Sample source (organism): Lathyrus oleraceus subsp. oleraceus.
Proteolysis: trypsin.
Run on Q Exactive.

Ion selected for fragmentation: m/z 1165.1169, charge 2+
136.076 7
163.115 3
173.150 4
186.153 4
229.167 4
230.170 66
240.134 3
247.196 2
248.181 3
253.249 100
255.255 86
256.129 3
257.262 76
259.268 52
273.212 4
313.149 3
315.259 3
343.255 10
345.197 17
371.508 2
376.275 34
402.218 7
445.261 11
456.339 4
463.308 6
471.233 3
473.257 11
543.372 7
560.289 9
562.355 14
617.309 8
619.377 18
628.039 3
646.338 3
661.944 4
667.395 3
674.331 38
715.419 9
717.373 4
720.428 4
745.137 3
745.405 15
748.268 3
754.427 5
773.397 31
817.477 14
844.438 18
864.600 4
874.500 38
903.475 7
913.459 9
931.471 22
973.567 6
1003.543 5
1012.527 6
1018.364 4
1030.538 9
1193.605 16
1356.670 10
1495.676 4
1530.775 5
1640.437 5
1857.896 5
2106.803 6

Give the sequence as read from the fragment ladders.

With a charge of 2+, the precursor at m/z 1165.1169 amounts to 2328.219 Da as a neutral molecule.

y series read C-terminus first; origin at water plus a proton (19.018):
y1 376.275: +357.257 = K(+229.16)
y2 562.355: +186.080 = W
y3 619.377: +57.022 = G
y4 720.428: +101.051 = T
y5 817.477: +97.049 = P
y6 874.500: +57.023 = G
y7 973.567: +99.067 = V
From the last y ion up to MH+: 1355.66 = a gap (residues unknown)

b series, reading in from the N-terminus, initial value a proton (1.007):
b1 345.197: +344.190 = D with the terminal +229.16
b2 402.218: +57.021 = G
b3 473.257: +71.039 = A
b4 560.289: +87.032 = S
b5 617.309: +57.020 = G
b6 674.331: +57.022 = G
b7 773.397: +99.066 = V
b8 844.438: +71.041 = A
b9 931.471: +87.033 = S
b10 1030.538: +99.067 = V
b11 1193.605: +163.067 = Y
b12 1356.670: +163.065 = Y

So the match is [TMT6plex]-DGASGGVASVYYVGPTGWK[TMT6plex], and its mass works out to 2328.216 Da.

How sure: 99%
Peak labels:
intact tag 230.170
y6 874.500
b6 674.331
y1 376.275
b7 773.397
b9 931.471
b8 844.438
y3 619.377
b1 345.197
b11 1193.605
a7 745.405
y5 817.477
y2 562.355
b3 473.257
a3 445.261
b12 1356.670
b4 560.289
b10 1030.538
b9-H2O 913.459
b5 617.309
Y immonium 136.076
b2 402.218
a9 903.475
y7 973.567
b10-H2O 1012.527
y4 720.428
internal GPT 256.129
a6 646.338
internal GPTG 313.149